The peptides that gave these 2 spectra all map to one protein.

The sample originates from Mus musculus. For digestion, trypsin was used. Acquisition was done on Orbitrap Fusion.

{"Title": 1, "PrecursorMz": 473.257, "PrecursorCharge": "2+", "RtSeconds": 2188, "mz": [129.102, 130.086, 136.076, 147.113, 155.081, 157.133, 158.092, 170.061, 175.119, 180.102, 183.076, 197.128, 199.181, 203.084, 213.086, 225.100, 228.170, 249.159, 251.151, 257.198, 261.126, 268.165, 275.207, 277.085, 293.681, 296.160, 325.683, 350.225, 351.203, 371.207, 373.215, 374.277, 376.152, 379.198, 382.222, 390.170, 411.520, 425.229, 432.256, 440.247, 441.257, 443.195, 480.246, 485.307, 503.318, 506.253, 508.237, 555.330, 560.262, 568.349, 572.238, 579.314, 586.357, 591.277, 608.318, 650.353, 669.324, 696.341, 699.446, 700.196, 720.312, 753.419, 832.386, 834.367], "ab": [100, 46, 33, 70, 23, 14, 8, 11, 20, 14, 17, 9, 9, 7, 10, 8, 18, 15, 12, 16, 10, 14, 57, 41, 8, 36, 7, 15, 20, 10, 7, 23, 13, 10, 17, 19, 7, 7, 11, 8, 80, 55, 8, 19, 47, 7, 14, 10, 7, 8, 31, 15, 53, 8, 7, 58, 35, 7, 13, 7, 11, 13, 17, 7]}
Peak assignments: 129.102 y1-18; 130.086 y1-17; 147.113 y1; 155.081 a2; 183.076 b2; 257.198 y2-18; 268.165 a3; 275.207 y2; 293.681 y5-64^2+; 296.160 b3; 325.683 y5^2+; 350.225 y6-64^2+; 373.215 y6-18^2+; 374.277 y3; 376.152 int. M(ox)EV; 379.198 b4-64; 382.222 y6^2+; 390.170 int. LM(ox)E; 441.257 prec-64^2+; 443.195 b4; 485.307 y4-18; 503.318 y4; 508.237 b5-64; 572.238 b5; 586.357 y5-64; 650.353 y5
Peptide call: (pyro)-QALM(ox)EVKK, 99%

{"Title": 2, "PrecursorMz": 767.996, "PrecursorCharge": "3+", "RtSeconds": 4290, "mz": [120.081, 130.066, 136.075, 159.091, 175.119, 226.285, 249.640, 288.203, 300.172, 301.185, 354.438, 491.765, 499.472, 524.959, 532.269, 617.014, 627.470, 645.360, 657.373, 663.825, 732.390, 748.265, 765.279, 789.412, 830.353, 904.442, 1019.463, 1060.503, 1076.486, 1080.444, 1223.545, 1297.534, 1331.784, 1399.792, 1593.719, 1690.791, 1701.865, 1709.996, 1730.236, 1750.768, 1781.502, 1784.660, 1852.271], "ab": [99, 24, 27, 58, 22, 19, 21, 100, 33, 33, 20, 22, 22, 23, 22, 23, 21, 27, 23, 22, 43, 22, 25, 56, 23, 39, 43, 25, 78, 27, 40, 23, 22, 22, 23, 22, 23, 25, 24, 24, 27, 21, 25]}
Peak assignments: 120.081 imm. F; 159.091 imm. W; 175.119 y1; 288.203 y2; 532.269 y4; 645.360 y5; 732.390 y6; 748.265 b6-17; 765.279 b6; 789.412 y7; 904.442 y8; 1019.463 y9; 1076.486 y10; 1223.545 y11; 1750.768 y16-17
Peptide call: M(ox)C(cam)INTEWGAFGDDGSLEDIR, 99%

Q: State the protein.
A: Hexokinase-1 (Hk1, P17710).

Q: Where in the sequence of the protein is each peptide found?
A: MCINTEWGAFGDDGSLEDIR (311-330), QALMEVKK (538-545).

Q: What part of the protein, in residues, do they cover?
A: Of 974 residues, they cover 28 (3%).